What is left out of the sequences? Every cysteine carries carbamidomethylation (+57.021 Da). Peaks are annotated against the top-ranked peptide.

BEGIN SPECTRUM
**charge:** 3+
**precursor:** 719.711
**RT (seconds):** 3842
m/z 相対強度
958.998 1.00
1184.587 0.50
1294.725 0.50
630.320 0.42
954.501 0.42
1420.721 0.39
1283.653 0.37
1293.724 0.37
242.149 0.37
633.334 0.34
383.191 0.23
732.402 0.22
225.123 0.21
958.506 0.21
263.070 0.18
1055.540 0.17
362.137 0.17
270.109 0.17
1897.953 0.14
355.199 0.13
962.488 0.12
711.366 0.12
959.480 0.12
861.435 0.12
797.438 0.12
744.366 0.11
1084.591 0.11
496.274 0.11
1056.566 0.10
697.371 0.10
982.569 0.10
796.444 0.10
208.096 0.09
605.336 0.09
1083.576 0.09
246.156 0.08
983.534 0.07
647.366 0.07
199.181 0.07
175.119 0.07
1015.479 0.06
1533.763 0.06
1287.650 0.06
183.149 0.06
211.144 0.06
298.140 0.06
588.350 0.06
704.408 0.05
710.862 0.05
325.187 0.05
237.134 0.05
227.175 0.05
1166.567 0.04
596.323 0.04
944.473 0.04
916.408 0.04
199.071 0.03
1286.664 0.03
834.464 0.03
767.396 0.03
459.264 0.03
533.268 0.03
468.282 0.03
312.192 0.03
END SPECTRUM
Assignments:
  175.12 y1 +R
  246.16 y2 +A
  533.27 y5 +TGE
  630.32 y6 +P
  744.37 y7 +N
  954.50 y9 +PL
  1055.54 y10 +T
  1184.59 y11 +E
  1283.65 y12 +V
  1420.72 y13 +H
  710.86 y13^2+
  767.40 y14^2+ +I
  958.51 y18^2+
  242.15 b2 +LQ
  208.10 y4-NH3^2+
  1166.57 y11-H2O
  633.33 y12-H2O^2+
  1897.95 y18-H2O
  225.12 b2-NH3
  1084.59 b10-H2O
  183.15 PL-CO internal
  199.18 II-CO internal
  211.14 PL internal
  227.18 II internal
  237.13 HV internal
  270.11 PGD internal
  312.19 TPL internal
  325.19 PLN internal
  383.19 PGDI internal
  496.27 PGDII internal
Suggested sequence: LQPGDIIHVETPLNPTGEAR
Confidence in the match: strong, 90%
Monoisotopic mass: 2156.1226 Da | Intensity explained: 53% | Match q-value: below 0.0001 | Protein match: Uncharacterized protein (SMACR_00458, A0A8S8ZR84) | Protein's organism: Sordaria macrospora | Measured neutral mass: 2156.111 Da | Order not shown by the fragments: L1-Q2, P3-I6, P12-L13, T16-E18

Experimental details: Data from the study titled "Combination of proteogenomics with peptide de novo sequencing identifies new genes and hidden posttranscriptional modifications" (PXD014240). The sample analysed here came from Sordaria macrospora. The sample: strain: R19027 (wild type); genotype: wild type; genome: PRJNA391581; material: mycelium; time: 7 days; medium: BMM liquid medium; method: trypsin digestion, pH 8. Digestion: trypsin.